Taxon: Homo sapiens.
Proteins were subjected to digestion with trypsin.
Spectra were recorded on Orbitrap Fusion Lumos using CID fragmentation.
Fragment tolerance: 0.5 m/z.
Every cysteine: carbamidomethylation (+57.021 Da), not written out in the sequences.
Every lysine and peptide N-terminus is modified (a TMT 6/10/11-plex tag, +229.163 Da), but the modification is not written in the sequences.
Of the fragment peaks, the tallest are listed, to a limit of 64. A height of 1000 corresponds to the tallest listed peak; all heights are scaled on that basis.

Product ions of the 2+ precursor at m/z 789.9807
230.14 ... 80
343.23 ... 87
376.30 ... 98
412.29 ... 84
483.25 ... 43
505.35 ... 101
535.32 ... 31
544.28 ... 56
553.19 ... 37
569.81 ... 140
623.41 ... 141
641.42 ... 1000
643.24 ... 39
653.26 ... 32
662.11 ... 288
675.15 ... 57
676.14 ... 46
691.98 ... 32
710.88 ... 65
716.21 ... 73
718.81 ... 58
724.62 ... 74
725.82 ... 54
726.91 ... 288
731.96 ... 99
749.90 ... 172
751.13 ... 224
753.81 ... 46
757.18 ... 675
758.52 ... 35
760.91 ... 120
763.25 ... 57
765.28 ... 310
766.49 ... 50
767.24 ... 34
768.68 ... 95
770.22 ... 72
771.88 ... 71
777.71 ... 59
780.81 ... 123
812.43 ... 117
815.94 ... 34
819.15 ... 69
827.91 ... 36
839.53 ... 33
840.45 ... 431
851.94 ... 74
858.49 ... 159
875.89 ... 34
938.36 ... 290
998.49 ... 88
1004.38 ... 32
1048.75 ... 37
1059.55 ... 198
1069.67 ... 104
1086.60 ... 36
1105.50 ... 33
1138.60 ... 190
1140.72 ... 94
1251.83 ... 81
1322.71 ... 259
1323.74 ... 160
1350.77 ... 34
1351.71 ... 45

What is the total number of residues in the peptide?
8 residues.

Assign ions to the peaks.
* 376.30 = y1 +K
* 544.28 = y3 +PA
* 641.42 = y4 +P
* 998.49 = y5 +K
* 1069.67 = y6 +A
* 535.32 = y6 2+
* 343.23 = b1 +L
* 938.36 = b4 +S[Phospho]AK
* 623.41 = y4-H2O
* 1138.60 = y7-H3PO4
* 569.81 = y7-H3PO4 2+
* 412.29 = b2-H3PO4
* 483.25 = b3-H3PO4
* 840.45 = b4-H3PO4
* 1105.50 = b7-H3PO4
* 553.19 = a3
* 780.81 = prec-H2O 2+

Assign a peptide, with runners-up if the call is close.
1. LS[Phospho]AKPPAK (99%)